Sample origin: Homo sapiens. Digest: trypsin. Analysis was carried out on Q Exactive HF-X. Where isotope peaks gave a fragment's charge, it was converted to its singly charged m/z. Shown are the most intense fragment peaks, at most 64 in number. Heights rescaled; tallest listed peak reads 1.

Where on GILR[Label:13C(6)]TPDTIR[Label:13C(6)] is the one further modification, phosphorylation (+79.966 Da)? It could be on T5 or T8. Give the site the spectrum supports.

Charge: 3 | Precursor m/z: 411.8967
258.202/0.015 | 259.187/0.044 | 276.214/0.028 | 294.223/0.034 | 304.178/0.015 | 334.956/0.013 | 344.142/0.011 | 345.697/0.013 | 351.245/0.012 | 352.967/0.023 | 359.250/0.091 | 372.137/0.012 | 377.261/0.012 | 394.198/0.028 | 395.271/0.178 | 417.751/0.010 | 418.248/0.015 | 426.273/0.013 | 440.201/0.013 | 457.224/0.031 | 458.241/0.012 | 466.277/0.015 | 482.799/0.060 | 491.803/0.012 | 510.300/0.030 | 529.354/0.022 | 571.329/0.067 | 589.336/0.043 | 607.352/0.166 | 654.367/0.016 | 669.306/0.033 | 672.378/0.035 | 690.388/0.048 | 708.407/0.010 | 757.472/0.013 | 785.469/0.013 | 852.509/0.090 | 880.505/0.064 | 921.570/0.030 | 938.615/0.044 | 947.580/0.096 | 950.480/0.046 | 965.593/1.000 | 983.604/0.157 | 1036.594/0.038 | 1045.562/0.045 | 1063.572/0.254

Site: T5. Peptide: GILR[Label:13C(6)]T[Phospho]PDTIR[Label:13C(6)]. Ion(s) y3 at 395.271, y4 at 510.300 and y5 at 607.352: match for T5, no match for T8.

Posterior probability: 0.99
Peak annotations: 294.223 = y2, 395.271 = y3, 510.300 = y4, 607.352 = y5, 304.178 = y5^2, 950.480 = y7, 1063.572 = y8, 276.214 = y2-18, 377.261 = y3-18, 589.336 = y5-18, 690.388 = y6-98, 345.697 = y6-98^2, 852.509 = y7-98, 965.593 = y8-98, 1045.562 = y8-18, 529.354 = b5-98, 344.142 = int R[Label:13C(6)]T[Phospho], 457.224 = int LR[Label:13C(6)]T[Phospho]